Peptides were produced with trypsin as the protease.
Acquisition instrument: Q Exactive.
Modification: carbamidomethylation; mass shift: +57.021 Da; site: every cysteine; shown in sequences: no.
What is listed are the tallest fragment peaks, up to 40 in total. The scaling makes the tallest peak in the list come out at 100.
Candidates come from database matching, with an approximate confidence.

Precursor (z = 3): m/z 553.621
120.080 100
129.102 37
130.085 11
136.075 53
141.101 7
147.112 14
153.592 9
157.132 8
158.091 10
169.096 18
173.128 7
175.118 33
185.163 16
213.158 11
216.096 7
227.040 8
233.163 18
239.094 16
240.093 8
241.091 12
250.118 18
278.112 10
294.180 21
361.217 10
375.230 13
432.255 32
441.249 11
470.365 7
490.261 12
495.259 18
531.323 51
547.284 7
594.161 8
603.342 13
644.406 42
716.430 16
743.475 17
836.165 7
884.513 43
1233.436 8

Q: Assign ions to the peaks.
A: 175.118 -> y1 +R | 361.217 -> y3 +SV | 432.255 -> y4 +A | 531.323 -> y5 +V | 644.406 -> y6 +L | 743.475 -> y7 +V | 278.112 -> b2 +NY | 158.091 -> y1-NH3 | 250.118 -> a2 | 185.163 -> internal VL-CO | 213.158 -> internal VL | 120.080 -> imm F | 136.075 -> imm Y

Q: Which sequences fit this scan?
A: NYDFQTFVLVASVR [secure]
Probable second peptide in the scan: FIASQMVPAILDVTR/3 at m/z 554.31, with 490.261 -> y4 | 547.284 -> b5 | 603.342 -> y5 | 716.430 -> y6 | 884.513 -> y8